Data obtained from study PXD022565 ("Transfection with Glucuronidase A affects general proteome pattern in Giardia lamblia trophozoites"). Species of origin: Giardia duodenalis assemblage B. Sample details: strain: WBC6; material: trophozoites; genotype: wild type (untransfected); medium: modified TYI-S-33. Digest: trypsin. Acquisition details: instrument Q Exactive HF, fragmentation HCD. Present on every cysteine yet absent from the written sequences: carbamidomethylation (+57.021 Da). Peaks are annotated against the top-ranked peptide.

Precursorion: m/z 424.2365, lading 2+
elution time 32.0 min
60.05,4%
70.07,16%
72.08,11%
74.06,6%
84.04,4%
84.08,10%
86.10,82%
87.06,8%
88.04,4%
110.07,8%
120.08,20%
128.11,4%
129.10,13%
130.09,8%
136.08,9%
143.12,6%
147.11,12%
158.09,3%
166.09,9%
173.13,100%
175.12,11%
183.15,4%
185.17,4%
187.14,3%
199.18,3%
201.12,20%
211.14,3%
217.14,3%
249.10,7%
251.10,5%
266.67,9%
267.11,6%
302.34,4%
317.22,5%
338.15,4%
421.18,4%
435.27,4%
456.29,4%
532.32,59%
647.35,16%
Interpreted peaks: y(1) 175.12; y(3) 435.27; y(4) 532.32; y(4)²⁺ 266.67; y(5) 647.35; b(2) 201.12; y(1)-NH3 158.09; a(1) 60.05; a(2) 173.13; int. PI-CO 183.15; int. PI 211.14; immonium P 70.07; immonium L/I 86.10; immonium D 88.04; immonium F 120.08
Ranking:
#1 SIDPIFR (0.99)
PTMs: none
Molecular formula: C39H62N10O11
Error: -1.8 ppm
Intensity explained: 69%
Bond coverage: 4 of 6
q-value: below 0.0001
Taxon: Giardia duodenalis